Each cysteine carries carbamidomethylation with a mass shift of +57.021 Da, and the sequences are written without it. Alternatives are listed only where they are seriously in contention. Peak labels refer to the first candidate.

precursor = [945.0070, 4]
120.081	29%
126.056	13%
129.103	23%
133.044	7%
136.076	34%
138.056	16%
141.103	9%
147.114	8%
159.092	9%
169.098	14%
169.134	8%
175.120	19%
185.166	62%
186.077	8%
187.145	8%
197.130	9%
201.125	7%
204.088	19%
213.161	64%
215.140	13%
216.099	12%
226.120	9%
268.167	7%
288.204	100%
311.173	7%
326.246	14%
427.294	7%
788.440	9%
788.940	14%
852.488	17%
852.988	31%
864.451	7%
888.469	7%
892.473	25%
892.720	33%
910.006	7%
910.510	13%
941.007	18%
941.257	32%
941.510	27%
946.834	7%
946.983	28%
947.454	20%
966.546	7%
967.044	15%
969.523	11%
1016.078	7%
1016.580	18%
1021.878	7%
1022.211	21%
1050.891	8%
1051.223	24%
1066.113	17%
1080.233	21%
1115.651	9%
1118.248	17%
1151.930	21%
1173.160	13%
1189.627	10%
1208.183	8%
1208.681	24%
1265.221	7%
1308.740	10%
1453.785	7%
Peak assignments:
133.044: C(cam) immonium
175.120: y1
185.166: a2
213.161: b2
268.167: internal GPI
288.204: y2
326.246: b3
427.294: b4
788.440: y14^2
788.940: y14^2 isotope
852.488: y15^2
852.988: y15^2 isotope
910.006: y16^2
910.510: y16^2 isotope
966.546: y17^2
967.044: y17^2 isotope
1016.078: y18^2
1208.183: y22^2
1208.681: y11
Proposed peptide: LVLTNSSGTCESIADVVVLDKPNRPNGPIEVVDIR - 90%
Modifications: only the fixed ones
Calculated monoisotopic mass: 3775.9778 Da
Share of listed intensity explained: 39%
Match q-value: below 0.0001
Residues whose order the peaks leave open: L1-V2, N5-I13, A14-V17, P22-R24, P25-D33

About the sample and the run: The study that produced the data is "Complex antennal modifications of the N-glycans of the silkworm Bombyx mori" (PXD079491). The specimen is from Bombyx mori. Cleaved with trypsin. Instrument: Q Exactive HF; fragmentation: HCD.